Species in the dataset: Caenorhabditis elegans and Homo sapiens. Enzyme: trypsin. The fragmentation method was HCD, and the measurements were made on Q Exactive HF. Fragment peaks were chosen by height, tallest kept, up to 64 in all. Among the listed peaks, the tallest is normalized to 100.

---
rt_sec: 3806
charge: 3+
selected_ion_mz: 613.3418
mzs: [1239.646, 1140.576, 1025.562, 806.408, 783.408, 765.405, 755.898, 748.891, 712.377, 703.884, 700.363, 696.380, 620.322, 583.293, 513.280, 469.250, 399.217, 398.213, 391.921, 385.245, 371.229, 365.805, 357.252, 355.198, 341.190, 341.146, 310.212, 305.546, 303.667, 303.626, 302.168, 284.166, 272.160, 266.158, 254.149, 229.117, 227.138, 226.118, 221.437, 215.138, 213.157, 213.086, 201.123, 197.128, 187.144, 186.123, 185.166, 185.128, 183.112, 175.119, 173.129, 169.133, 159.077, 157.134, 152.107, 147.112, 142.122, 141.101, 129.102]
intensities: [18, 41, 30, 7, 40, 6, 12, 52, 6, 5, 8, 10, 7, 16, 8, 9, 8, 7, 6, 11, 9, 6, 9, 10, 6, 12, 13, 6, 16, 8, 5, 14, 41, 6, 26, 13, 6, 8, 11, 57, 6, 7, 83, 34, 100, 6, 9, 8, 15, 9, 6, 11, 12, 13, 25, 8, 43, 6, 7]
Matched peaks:
mz,ion
187.14,a2
201.12,int(LS)
215.14,b2
272.16,int(LSA)
1140.58,y11
783.41,y8
197.13,b2-H2O
254.15,int(LSA-H2O)
1239.65,y12
583.29,y6
183.11,int(LS-H2O)
310.21,b3-H2O
157.13,int(AL-CO)
159.08,int(SA)
755.90,y15^2
385.25,int(LSAL)
696.38,y7
371.23,int(SALV)
469.25,y5
513.28,y10^2
185.13,int(AL)
147.11,y1
129.10,y1-H2O
620.32,y12^2
398.21,y4
765.41,y8-H2O
173.13,int(LS-CO)
266.16,y2-H2O
712.38,y14^2
341.19,y3
302.17,int(TLS)
Candidate sequences:
  LTLSALVDGK[Carbamidomethyl]SINAGGHK	75%
  anything else	25%